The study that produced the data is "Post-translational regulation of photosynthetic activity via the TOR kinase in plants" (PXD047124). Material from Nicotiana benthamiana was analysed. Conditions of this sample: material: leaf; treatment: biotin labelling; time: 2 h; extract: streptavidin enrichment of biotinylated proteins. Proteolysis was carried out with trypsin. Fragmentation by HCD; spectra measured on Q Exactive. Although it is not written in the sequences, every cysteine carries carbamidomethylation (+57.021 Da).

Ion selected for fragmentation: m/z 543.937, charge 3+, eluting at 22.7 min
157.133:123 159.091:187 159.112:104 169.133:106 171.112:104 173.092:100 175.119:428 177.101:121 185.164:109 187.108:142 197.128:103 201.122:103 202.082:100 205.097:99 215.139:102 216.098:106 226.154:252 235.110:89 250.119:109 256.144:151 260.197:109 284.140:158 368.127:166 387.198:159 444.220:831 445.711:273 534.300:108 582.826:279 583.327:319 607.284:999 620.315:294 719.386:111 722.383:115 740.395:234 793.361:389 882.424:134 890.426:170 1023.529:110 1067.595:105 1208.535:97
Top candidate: [Delta:H(2)C(2)]-AKPVSSGSPWYGPDR
Chance of being right: 85%
Other contenders: something else (15%)
Calculated mass: 1628.7947 Da; Intensity explained: 61%; Backbone bonds with an ion: 8 of 14; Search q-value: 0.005; Order not shown by the fragments: A1-K2, P3-V4, S5-S8, P13-D14
Peak assignments: 159.09 -> immonium W, 159.11 -> int. VS-CO, 169.13 -> int. PV-CO, 175.12 -> y1, 187.11 -> int. VS, 197.13 -> int. PV, 226.15 -> b2, 256.14 -> int. PW-CO, 284.14 -> int. PW, 387.20 -> y3, 444.22 -> y4, 445.71 -> y7 2+, 607.28 -> y5, 722.38 -> b8-H2O, 740.40 -> b8, 793.36 -> y6, 1023.53 -> b10, 1208.54 -> y11